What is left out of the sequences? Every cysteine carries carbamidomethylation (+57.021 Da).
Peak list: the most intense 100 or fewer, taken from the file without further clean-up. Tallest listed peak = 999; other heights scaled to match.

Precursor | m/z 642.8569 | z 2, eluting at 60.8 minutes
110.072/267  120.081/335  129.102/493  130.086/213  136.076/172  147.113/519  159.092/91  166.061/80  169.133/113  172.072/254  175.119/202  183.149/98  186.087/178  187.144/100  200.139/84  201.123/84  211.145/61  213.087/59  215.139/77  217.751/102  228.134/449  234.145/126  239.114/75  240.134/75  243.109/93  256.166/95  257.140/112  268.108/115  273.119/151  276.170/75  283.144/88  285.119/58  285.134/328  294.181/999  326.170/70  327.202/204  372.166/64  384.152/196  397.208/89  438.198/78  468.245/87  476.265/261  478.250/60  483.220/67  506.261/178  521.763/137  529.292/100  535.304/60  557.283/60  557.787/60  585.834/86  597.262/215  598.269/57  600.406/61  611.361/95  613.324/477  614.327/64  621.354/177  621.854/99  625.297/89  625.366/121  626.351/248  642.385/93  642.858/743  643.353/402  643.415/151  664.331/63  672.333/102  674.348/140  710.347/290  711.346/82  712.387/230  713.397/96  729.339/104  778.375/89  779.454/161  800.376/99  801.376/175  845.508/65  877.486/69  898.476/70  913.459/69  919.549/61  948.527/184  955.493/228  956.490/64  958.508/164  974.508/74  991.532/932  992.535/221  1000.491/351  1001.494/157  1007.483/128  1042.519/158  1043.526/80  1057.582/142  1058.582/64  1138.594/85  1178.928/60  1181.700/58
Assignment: (carb)-ALVQRPAPDFK [high, 85%]
Calculated monoisotopic mass: 1283.6986 Da | Precursor mass error: +0.5 ppm | Matched intensity: 40% | Backbone bonds with an ion: 7 of 10 | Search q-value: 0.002 | Precursor neutral mass: 1283.699 Da
Peak labels: 120.081 imm(F), 129.102 y1-H2O, 130.086 y1-NH3, 147.113 y1, 200.139 a2, 228.134 b2, 276.170 y2-H2O, 294.181 y2, 327.202 b3, 506.261 y4, 529.292 y9++, 585.834 y10++, 611.361 b5, 642.858 parent++, 674.348 y6, 779.454 b7, 958.508 y8, 974.508 b9-NH3, 991.532 b9, 992.535 b9 isotope, 1057.582 y9, 1058.582 y9 isotope, 1138.594 b10

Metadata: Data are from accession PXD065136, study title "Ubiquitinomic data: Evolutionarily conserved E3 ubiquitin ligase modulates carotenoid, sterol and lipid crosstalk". The sample derives from Phaffia rhodozyma. Sample conditions: strain: CBS 6938; genotype: wild type; material: cells; time: 12 h culture; extract: K-ε-GG ubiquitin remnant peptide enrichment. The proteins underwent trypsin digestion. Run on Q Exactive HF-X, fragmented with HCD.